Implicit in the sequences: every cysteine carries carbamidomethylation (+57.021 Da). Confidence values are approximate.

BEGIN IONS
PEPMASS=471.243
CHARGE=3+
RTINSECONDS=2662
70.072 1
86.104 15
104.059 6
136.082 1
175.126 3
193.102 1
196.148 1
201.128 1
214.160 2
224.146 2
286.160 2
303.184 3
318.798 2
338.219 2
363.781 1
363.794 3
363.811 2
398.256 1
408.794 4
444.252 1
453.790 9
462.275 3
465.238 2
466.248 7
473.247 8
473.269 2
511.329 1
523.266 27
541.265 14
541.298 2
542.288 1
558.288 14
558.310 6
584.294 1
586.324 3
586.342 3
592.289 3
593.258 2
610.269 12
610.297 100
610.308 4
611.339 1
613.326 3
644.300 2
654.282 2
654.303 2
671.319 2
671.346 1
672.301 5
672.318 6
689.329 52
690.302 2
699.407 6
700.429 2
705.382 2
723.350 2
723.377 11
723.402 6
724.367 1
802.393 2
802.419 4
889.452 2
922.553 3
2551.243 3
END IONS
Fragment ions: 610.30 [y5], 689.33 [b6], 523.27 [y4], 541.27 [b5-NH3], 558.29 [b5], 723.38 [y6], 466.25 [y3], 672.30 [b6-NH3], 802.42 [b7], 175.13 [y1], 303.18 [y2], 592.29 [y5-H2O], 465.24 [prec-H2O^3], 286.16 [y2-NH3], 705.38 [y6-H2O], 671.32 [b6-H2O], 593.26 [y5-NH3], 889.45 [b8], 444.25 [b4], 201.13 [TV internal]
Call: KTVDNMLSGYQR, probability 99%
Monoisotopic mass: 1410.6925 Da
Matched intensity: 64%
Cleavages seen: 8 of 11
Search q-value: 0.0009
Precursor neutral mass: 1410.707 Da
Residues whose order the peaks leave open: K1-D4

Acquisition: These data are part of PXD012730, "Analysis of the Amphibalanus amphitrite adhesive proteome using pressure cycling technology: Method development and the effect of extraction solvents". Sample from Amphibalanus amphitrite. Gummy glue peeled from barnacle baseplates; pressure-cycling extraction with various solvents, reduction/alkylation, pressure-assisted LysC then trypsin digestion, SPE desalting; C18 reversed-phase nanoLC-MS/MS on TripleTOF 5600+ with 140 min gradient. Sample details: material: adhesive (gummy glue). Proteins were proteolysed with trypsin. Mass spectrometer used: TripleTOF 5600.